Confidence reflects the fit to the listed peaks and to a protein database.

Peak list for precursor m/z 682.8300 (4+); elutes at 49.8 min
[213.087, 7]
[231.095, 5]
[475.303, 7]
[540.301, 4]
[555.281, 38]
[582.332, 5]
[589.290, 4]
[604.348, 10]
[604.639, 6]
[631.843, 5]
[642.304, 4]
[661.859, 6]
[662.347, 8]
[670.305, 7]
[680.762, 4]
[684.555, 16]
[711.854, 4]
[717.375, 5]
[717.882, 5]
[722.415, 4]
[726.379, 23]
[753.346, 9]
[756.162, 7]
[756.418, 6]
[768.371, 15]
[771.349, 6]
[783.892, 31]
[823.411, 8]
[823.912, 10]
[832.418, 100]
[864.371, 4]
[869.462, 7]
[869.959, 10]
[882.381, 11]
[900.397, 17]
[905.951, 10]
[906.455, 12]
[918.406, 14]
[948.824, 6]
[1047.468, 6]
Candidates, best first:
- EEAKTETEFPDEDEETRLYRLK [90%]
PTMs: none
Formula: C117H182N30O45
Monoisotopic mass: 2727.2875 Da
Precursor error: +1.2 ppm
Bonds covered: 7 of 21
Protein: RNA-binding protein 33 (RBM33, Q96EV2)
Position in protein: 772-793
Organism: Homo sapiens
Observed mass: 2727.291 Da
Order not shown by the fragments: E1-E8, T16-K22
Annotation: 213.087 (int PD), 231.095 (a2+), 475.303 (y7++), 555.281 (y13+++), 604.348 (y9++), 661.859 (y10++), 670.305 (b6-H2O+), 717.375 (y11-H2O++), 717.882 (y11-H2O++ isotope), 726.379 (y11++), 771.349 (b7-H2O+), 783.892 (y12++), 823.411 (y13-H2O++), 823.912 (y13-NH3++), 832.418 (y13++), 900.397 (b8-H2O+), 905.951 (y14++), 906.455 (y14++ isotope), 918.406 (b8+), 1047.468 (b9-H2O+)

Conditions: Sample: Homo sapiens. Recorded for this sample: strain: U2OS; treatment: hydroxyurea; time: 24 h; extract: His10-SUMO-2 conjugate purification (denaturing). Proteolysis: trypsin. MS2 fragmentation method: HCD.